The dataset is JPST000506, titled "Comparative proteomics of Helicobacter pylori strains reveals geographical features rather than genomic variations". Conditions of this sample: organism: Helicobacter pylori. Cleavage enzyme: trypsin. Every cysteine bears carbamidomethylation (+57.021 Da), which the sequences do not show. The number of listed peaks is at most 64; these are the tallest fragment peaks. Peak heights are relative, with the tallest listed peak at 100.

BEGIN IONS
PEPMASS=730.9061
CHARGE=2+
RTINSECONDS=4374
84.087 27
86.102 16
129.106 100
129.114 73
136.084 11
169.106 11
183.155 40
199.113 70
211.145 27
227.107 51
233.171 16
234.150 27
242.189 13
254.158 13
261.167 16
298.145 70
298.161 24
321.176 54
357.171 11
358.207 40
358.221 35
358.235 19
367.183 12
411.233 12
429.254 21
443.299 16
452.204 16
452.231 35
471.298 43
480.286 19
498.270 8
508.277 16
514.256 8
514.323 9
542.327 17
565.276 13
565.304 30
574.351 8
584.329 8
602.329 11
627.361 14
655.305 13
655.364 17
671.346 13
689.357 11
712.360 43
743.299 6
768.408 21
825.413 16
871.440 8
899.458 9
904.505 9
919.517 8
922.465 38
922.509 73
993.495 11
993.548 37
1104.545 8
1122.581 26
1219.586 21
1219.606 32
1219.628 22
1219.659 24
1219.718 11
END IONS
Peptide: LKPEAPIFLMSSK (0.99)
Modifications: none
Calculated monoisotopic mass: 1459.8109 Da
Mass error: -9.0 ppm
Share of listed intensity explained: 36%
Backbone bonds with an ion: 9 of 12
Source protein: Hydrogenase/urease maturation factor HypB (hypB, O25560)
Location: 204-216
Organism: Helicobacter pylori
Matched peaks: {"234.150": "y2", "321.176": "y3", "452.204": "y4", "565.304": "y5", "712.360": "y6", "922.509": "y8", "993.548": "y9", "1122.581": "y10", "1219.628": "y11", "242.189": "b2", "904.505": "y8-H2O", "1104.545": "y10-H2O", "298.145": "internal-PEA", "358.207": "internal-PIF", "429.254": "internal-APIF", "471.298": "internal-PIFL", "508.277": "internal-PEAPI", "602.329": "internal-PIFLM"}